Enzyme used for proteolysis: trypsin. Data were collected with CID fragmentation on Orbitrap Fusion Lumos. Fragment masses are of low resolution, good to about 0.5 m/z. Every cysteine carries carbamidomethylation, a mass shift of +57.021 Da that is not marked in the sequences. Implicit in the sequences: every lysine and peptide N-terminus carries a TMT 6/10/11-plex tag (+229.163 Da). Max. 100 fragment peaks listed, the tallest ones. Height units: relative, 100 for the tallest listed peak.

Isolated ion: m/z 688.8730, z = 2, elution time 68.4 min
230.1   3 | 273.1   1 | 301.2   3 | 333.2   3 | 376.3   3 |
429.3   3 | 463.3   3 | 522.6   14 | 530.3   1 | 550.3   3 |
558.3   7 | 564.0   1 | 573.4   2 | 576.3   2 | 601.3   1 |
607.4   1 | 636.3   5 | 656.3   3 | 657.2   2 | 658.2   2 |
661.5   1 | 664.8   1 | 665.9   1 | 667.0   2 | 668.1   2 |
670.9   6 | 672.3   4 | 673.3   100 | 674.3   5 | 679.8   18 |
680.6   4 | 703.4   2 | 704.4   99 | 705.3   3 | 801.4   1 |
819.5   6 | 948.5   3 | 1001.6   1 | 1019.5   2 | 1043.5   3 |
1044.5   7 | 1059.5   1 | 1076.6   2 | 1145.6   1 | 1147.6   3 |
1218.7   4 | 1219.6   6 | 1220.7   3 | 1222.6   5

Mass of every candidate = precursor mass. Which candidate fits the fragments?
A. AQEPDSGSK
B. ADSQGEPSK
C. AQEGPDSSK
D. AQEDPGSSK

Candidate D, AQEDPGSSK.

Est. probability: 99%
Ion assignments:
301.2	b1
376.3	y1
429.3	b2
463.3	y2
530.3	a3
550.3	y3
558.3	b3
656.3	b4-NH3
673.3	b4
674.3	b4 iso1
679.8	parent-H2O^2+
704.4	y5
705.3	y5 iso1
819.5	y6
948.5	y7
1076.6	y8